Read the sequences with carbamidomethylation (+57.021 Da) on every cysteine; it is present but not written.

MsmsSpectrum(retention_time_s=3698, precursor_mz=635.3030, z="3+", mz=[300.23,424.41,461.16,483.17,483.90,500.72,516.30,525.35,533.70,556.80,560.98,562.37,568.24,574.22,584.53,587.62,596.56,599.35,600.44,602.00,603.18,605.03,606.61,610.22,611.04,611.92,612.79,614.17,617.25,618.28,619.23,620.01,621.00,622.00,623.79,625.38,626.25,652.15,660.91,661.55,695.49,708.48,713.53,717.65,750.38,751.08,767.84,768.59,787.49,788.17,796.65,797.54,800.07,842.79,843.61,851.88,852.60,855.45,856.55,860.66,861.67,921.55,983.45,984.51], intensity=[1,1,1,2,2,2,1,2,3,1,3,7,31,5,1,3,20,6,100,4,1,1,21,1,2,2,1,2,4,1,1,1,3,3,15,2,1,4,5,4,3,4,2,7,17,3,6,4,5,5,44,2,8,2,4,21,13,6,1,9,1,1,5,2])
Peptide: SPQGTIEAHQFSNSSWK (99%)
Modified residues: none; Formula: C83H122N24O28; Theoretical neutral mass: 1902.8860 Da; Precursor error: +0.6 ppm; Share of listed intensity explained: 62%; Bonds covered: 9 of 16; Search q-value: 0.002
Labelled peaks: 600.44 (y16-H2O 3+), 796.65 (y14 2+), 568.24 (y15-H2O 3+), 851.88 (y15-NH3 2+ or y15-H2O 2+), 606.61 (y16 3+), 596.56 (y10 2+), 860.66 (y15 2+), 855.45 (y7), 767.84 (y13 2+), 983.45 (y8), 660.91 (y11 2+), 560.98 (y9 2+), 713.53 (b7), 984.51 (y8 M+1), 856.55 (y7 M+1)

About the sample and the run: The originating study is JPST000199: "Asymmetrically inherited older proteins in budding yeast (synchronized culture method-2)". organism=Saccharomyces cerevisiae. Conditions of this sample: run type: fraction series; material: mother cells; time: one synchronized cell cycle from virgin G1 cells; fraction: 15. Digested with trypsin. Instrument for these spectra: LTQ Orbitrap. Fragment m/z values are accurate only to about 0.5.